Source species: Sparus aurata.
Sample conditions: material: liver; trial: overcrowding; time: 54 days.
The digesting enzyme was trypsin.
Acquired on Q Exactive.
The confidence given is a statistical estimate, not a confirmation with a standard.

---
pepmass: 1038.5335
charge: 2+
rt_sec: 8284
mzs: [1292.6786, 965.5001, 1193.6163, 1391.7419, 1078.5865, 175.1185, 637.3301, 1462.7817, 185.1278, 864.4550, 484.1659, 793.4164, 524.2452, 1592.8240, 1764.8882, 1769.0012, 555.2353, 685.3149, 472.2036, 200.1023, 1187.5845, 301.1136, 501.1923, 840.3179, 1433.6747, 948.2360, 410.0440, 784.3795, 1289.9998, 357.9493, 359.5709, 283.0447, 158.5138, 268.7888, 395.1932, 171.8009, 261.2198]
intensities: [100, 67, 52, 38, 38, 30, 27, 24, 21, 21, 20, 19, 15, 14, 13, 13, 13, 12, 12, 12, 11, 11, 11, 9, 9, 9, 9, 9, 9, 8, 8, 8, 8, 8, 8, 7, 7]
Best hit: LAQGDEAVVDITAGVLYADR
Probability correct: 99%
Elemental formula: C90H146N24O32; Theoretical neutral mass: 2075.0535 Da; Matched intensity: 70%; Source protein: Peroxisomal sarcosine oxidase (PIPOX, A0A671X410); Protein positions: 134-153; Taxon: Sparus aurata; Measured neutral mass: 2075.052 Da; Residues the ladder does not order: L1-A2, Q3-E6, G14-V15, Y17-D19
Interpreted peaks:
175.1185 → y1
185.1278 → b2
200.1023 → internal AQ
301.1136 → internal QGD
524.2452 → y4
637.3301 → y5
685.3149 → b7
784.3795 → b8
793.4164 → y7
864.4550 → y8
965.5001 → y9
1078.5865 → y10
1193.6163 → y11
1292.6786 → y12
1391.7419 → y13
1462.7817 → y14